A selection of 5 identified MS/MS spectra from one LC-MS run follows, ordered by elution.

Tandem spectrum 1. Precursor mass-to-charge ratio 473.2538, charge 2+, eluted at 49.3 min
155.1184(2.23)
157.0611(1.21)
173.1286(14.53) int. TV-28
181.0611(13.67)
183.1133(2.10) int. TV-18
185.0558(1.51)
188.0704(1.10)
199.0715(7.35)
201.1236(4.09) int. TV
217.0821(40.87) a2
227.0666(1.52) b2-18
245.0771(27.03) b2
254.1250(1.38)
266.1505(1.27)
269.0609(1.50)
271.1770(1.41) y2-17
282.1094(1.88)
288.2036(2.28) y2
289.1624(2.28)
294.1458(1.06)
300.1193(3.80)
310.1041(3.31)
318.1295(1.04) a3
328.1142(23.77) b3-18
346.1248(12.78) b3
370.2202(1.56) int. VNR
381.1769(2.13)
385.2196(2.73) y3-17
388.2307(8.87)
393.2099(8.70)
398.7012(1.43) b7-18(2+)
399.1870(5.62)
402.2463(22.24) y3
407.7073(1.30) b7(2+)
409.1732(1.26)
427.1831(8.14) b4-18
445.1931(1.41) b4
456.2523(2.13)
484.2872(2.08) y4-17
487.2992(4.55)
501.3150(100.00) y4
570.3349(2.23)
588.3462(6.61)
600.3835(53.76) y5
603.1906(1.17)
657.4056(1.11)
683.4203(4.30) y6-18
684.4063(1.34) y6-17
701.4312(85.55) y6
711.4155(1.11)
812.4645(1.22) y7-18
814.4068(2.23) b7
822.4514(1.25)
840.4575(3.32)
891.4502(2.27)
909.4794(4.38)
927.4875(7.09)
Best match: DETVVNRI
Confidence: 0.99
Calculated mass: 944.4927 Da
Cleavages seen: 6 of 7

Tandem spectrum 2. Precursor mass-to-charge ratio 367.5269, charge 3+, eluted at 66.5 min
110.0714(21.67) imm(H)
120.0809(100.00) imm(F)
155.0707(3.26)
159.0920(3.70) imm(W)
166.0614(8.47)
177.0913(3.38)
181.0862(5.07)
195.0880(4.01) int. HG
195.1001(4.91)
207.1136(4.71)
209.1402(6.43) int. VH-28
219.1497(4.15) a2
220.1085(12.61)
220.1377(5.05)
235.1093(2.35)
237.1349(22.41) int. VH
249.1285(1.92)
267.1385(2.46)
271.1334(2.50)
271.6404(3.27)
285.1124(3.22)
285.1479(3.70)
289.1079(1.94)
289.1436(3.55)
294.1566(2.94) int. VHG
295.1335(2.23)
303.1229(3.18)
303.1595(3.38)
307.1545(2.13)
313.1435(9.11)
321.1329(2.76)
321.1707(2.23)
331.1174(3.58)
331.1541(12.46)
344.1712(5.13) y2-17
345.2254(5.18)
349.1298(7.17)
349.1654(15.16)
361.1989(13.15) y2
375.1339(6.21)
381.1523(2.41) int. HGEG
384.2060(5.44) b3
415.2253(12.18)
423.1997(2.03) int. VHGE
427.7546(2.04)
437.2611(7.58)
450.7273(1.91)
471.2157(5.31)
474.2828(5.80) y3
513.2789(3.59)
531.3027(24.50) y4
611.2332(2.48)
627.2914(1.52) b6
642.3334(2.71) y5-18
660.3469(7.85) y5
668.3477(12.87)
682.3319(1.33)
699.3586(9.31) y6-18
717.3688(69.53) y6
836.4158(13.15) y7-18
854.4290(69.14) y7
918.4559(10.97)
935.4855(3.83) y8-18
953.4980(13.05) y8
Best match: FVHGEGLRW
Confidence: 0.99
Calculated mass: 1099.5563 Da
Cleavages seen: 7 of 8

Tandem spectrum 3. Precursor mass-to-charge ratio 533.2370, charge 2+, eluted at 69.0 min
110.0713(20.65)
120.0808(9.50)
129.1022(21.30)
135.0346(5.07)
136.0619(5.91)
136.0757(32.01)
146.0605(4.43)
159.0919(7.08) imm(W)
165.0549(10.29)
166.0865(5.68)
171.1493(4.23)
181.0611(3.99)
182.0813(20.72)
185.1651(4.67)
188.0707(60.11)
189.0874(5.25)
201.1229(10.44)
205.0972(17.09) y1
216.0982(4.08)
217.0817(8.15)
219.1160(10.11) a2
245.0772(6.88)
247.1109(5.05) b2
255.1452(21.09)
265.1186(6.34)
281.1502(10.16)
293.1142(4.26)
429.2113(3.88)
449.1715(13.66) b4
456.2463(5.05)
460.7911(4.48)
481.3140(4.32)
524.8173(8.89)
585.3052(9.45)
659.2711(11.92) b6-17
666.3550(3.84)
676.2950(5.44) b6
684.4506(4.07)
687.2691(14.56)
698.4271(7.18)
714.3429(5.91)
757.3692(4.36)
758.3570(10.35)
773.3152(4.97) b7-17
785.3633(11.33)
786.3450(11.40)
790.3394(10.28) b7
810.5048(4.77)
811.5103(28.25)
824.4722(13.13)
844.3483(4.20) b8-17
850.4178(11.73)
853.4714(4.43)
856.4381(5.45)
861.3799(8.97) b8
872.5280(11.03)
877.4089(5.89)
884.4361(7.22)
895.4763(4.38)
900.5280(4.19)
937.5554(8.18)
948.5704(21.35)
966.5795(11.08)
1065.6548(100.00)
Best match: M[+15.9949]VSDINNAW
Confidence: 0.90
Calculated mass: 1064.4597 Da
Cleavages seen: 5 of 8

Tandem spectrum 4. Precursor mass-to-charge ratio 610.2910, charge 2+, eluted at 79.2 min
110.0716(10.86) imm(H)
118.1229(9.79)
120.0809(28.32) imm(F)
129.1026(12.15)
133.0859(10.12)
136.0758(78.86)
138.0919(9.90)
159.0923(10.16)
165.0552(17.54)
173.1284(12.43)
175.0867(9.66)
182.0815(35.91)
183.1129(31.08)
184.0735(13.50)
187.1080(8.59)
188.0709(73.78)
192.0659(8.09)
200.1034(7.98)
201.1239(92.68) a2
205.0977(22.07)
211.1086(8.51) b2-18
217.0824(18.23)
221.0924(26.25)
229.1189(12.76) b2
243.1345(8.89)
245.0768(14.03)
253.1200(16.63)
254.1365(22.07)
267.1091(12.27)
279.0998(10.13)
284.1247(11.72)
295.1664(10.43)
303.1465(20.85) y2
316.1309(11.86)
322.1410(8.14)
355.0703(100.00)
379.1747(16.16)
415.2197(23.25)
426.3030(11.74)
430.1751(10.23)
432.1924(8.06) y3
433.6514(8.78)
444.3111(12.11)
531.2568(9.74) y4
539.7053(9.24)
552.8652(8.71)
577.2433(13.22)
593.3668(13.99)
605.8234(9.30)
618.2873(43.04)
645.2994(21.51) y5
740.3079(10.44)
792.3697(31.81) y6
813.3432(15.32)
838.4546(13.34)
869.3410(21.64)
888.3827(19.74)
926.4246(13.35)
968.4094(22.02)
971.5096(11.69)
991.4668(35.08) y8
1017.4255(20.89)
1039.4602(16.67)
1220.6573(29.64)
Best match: EVAQFNVEHF
Confidence: 0.99
Calculated mass: 1218.5669 Da
Cleavages seen: 6 of 9

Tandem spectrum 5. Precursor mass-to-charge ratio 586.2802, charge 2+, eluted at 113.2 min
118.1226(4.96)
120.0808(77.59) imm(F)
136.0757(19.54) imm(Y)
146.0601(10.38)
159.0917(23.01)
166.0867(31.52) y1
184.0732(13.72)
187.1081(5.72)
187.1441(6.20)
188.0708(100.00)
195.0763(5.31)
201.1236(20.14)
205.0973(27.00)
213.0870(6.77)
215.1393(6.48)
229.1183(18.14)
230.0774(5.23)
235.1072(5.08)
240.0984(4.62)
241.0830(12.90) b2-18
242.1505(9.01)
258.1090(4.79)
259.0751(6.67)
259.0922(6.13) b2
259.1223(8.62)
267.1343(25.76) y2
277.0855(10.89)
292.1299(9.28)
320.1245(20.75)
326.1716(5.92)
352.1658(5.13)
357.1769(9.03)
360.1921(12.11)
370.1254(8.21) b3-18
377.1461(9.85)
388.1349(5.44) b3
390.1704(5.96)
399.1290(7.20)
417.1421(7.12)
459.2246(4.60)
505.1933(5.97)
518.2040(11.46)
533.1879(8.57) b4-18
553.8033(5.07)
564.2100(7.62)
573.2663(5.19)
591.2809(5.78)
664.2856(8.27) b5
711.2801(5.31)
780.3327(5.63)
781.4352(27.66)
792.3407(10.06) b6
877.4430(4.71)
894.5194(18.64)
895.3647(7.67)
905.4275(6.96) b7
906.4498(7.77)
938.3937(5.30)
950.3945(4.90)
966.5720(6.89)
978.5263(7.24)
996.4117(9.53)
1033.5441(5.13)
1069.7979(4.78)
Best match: EEEYLQLTF
Confidence: 0.99
Calculated mass: 1170.5445 Da
Cleavages seen: 6 of 8

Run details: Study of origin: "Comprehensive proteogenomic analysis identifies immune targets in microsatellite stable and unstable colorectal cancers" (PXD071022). Species of origin: Homo sapiens. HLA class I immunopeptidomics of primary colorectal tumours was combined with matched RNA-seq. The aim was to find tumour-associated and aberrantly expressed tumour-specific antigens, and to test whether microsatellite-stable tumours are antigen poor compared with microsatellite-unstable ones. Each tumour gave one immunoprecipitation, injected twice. Recorded for this sample: material: primary tumor tissue (large intestine); clinical group: colorectal adenocarcinoma; extract: HLA class I peptides (W6/32 immunoprecipitation). No protease was added before measurement. Instrument of acquisition: Orbitrap Ascend.